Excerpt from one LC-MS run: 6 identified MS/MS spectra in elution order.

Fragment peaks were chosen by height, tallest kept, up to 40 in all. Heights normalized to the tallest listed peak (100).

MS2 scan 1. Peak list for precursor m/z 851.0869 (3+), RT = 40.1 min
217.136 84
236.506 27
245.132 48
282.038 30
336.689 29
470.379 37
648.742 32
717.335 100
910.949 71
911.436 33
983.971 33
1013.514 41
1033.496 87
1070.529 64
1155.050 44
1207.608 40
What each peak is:
- 217.136: a2
- 245.132: b2
- 717.335: y6
- 910.949: y16++
- 1013.514: y9
- 1033.496: y19++
- 1070.529: y10
- 1207.608: y11
Candidates:
* MLAGLTGSPC[+57.0215]KEVHGPAKPGEQMR: high, 90%
Monoisotopic mass: 2550.2505 Da; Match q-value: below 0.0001; From protein: Putative UDP-glucose 4-epimerase (NITMOv2_4165, A0A0K2GHX0); Species: Nitrospira moscoviensis

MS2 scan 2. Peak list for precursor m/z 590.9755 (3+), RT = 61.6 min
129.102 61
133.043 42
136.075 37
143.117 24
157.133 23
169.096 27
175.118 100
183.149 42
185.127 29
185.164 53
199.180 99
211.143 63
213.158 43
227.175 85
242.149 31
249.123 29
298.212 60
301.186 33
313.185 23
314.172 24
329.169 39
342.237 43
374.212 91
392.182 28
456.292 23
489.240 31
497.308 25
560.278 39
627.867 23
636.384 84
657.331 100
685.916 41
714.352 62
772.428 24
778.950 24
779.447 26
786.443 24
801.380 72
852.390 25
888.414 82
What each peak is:
- 133.043: imm C(cam)
- 157.133: LA-CO internal
- 169.096: PA internal
- 175.118: y1
- 185.127: LA internal
- 199.180: a2
- 227.175: b2
- 242.149: ALG internal
- 298.212: b3
- 313.185: ALGA internal
- 329.169: y6++
- 374.212: y3
- 489.240: y4
- 560.278: y5
- 657.331: y6
- 714.352: y7
- 801.380: y8
- 888.414: y9
Candidates:
* ILALGAAC[+57.0215]LSSGPADAQR: very high, 99%
Monoisotopic mass: 1769.9094 Da; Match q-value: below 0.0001; From protein: Uncharacterized protein (NITMOv2_2063, A0A0K2GC07); Species: Nitrospira moscoviensis

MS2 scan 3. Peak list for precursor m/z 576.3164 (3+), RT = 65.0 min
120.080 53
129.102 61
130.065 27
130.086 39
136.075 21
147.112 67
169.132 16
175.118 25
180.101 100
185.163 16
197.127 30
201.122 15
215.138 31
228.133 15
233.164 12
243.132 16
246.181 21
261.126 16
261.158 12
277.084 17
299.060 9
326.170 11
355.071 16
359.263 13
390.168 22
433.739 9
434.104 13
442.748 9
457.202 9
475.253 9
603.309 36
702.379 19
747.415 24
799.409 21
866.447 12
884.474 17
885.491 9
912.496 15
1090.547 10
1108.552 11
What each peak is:
- 129.102: y1-H2O
- 130.086: y1-NH3
- 147.112: y1
- 197.127: b2-CH4SO
- 246.181: y2
- 261.126: b2
- 326.170: b3-CH4SO
- 359.263: y3
- 390.168: b3
- 433.739: y8-H2O++
- 442.748: y8++
- 747.415: y7
- 884.474: y8
Candidates:
* IM[+15.9949]ELLNLHTTADLVK: very high, 99%
Monoisotopic mass: 1725.9335 Da; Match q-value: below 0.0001; From protein: Response regulator, LuxR family (NITMOv2_4038, A0A0K2GIJ7); Species: Nitrospira moscoviensis

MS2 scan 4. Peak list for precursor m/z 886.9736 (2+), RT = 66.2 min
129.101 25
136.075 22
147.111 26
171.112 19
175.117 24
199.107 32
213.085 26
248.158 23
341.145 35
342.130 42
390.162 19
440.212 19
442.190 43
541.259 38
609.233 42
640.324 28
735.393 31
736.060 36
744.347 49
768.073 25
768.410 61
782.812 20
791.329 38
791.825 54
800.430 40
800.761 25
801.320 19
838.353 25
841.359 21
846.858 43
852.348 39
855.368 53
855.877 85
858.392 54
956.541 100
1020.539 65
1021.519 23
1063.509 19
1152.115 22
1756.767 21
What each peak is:
- 129.101: y1-H2O
- 147.111: y1
- 171.112: a2
- 199.107: b2
- 248.158: y2
- 341.145: PDQ internal
- 440.212: PDQV internal
- 442.190: b4
- 541.259: b5
- 640.324: b6
- 735.393: b7-H2O
- 1020.539: y10
Candidates:
* TPDQVVIPM[+15.9949]ASGSLLTK: high, 90%
Monoisotopic mass: 1771.9390 Da; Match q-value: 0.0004; From protein: Threonine synthase (thrC, A0A0K2GD70); Species: Nitrospira moscoviensis

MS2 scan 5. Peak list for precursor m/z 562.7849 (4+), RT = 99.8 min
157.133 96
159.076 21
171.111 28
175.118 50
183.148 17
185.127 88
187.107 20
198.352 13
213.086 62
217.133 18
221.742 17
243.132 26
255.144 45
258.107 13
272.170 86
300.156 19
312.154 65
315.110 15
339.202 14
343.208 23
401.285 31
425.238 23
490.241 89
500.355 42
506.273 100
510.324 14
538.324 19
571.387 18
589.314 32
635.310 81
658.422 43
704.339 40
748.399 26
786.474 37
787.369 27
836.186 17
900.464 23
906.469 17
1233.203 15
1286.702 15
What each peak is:
- 171.111: b2
- 175.118: y1
- 255.144: y2-NH3
- 258.107: ADA internal
- 272.170: y2
- 300.156: LAD internal
- 343.208: y3
- 506.273: y4
- 635.310: y5
- 748.399: y6
- 906.469: y8
Candidates:
* AVMNSVIEQLADAGTIEYAPR: high, 90%
Monoisotopic mass: 2247.1205 Da; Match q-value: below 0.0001; From protein: Translation initiation factor IF-3 (infC, A0A0K2G714); Species: Nitrospira moscoviensis

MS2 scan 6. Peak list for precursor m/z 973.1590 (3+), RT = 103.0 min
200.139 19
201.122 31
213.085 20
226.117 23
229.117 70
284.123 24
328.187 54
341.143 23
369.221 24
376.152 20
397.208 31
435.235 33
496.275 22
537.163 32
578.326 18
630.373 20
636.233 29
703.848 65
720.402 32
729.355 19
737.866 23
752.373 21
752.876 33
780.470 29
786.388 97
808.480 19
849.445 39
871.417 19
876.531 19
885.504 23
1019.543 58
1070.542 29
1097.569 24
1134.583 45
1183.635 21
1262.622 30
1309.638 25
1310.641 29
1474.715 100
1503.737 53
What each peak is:
- 200.139: b2
- 284.123: PAD internal
- 328.187: DLV internal
- 341.143: PDQ internal
- 376.152: IM[+15.9949]D internal
- 397.208: PADL internal
- 496.275: PADLV internal
- 578.326: b6-H2O
- 720.402: y6
- 729.355: y13-NH3++
- 737.866: y13++
- 808.480: b8
- 849.445: y7
- 1019.543: y9
- 1070.542: b10
- 1134.583: y10
- 1183.635: b11
- 1262.622: y11
- 1474.715: y13
Candidates:
* AKPADLVIM[+15.9949]DILM[+15.9949]PDQDGLESIMTLR: high, 90%
Monoisotopic mass: 2916.4647 Da; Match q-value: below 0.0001; From protein: Signal transduction response regulator, receiver domain (NITMOv2_0172, A0A0K2G7M4); Species: Nitrospira moscoviensis

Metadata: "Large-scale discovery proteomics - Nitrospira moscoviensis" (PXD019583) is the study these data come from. The sample originates from Nitrospira moscoviensis. Sample details: run type: fraction series; strain: M-1; genome: NZ_CP011801.1; material: cells; medium: NOB mineral salts medium with nitrite; setting: membrane bioreactor, steady state; extract: soluble protein fraction, high pH reversed-phase fractionated; fraction: high pH fraction 6. Protein cleavage by trypsin. The mass spectrometer used for acquisition was Q Exactive.